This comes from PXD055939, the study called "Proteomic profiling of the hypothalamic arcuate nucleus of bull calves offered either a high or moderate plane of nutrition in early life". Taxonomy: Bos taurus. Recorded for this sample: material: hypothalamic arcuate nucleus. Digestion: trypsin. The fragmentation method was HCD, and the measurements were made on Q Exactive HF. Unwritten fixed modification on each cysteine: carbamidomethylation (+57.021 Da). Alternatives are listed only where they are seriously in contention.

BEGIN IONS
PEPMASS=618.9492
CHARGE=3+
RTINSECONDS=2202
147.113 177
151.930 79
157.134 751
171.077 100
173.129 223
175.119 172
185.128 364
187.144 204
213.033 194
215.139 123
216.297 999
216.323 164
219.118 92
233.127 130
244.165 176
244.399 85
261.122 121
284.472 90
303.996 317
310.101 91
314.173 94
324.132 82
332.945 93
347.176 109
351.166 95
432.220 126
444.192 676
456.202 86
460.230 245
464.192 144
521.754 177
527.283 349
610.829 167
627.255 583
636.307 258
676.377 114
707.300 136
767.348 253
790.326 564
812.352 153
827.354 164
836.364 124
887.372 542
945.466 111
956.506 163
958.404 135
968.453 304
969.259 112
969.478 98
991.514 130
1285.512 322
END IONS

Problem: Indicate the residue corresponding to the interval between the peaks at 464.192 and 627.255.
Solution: Between the peaks lies a gap of 163.063, matching tyrosine (Y), for which the residue mass is 163.063.

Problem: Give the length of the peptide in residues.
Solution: 15 residues long.

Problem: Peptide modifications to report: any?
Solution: Yes, the peptide carries deamidation on Q14.

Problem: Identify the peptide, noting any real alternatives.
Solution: ALEQKPDDAPYYCQ[+0.9840]R, almost certain

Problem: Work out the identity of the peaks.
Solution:
  157.134 a2
  175.119 y1
  185.128 b2
  233.127 internal PY-28
  261.122 internal PY
  314.173 b3
  444.192 y6^2
  464.192 y3
  627.255 y4
  707.300 y11^2
  767.348 b13-18^2
  790.326 y5
  827.354 y13-17^2
  887.372 y6
  958.404 y7
  968.453 b9
  1285.512 y10

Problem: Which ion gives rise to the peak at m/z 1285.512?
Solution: The ion observed at m/z 1285.512 is y10. It represents the last 10 residues (PDDAPYYCQR), charge 1+.

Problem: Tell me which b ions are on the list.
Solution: b2, b3 and b9.